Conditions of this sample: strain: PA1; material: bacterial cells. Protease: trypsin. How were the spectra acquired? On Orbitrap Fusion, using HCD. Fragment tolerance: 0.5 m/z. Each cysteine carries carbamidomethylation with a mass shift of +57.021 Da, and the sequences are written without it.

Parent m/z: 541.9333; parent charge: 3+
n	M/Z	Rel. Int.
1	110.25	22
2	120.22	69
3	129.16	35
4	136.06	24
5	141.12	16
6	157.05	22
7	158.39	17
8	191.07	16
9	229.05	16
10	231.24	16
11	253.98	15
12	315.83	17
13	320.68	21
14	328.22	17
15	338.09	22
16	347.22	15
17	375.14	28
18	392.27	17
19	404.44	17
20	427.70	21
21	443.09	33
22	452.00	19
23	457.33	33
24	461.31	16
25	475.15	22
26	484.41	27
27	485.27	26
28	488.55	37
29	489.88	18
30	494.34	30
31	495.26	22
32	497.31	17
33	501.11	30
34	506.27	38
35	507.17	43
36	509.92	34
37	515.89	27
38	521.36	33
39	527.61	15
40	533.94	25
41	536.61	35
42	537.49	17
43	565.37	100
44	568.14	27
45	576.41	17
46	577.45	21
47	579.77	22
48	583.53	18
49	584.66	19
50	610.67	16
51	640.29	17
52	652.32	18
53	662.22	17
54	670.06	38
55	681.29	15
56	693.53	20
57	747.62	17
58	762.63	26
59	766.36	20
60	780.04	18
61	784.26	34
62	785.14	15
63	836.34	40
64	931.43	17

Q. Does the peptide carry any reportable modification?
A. Modifications to report: none.

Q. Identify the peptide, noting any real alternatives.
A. RQGPEESFQAFTAR
Match confidence: 98%

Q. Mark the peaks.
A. 347.22: y3, 494.34: y4, 565.37: y5, 693.53: y6, 670.06: y12^2, 568.14: b5, 784.26: b7, 931.43: b8, 157.05: y1-H2O, 457.33: b8-H2O^2, 521.36: b9-H2O^2, 129.16: a1, 120.22: immonium F, 785.14: b7 iso1

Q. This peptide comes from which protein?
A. NirA family protein (KEC54_25805, A0AAX3WFU5), residues 563 to 576; the same sequence is also encoded elsewhere (other genes: 2).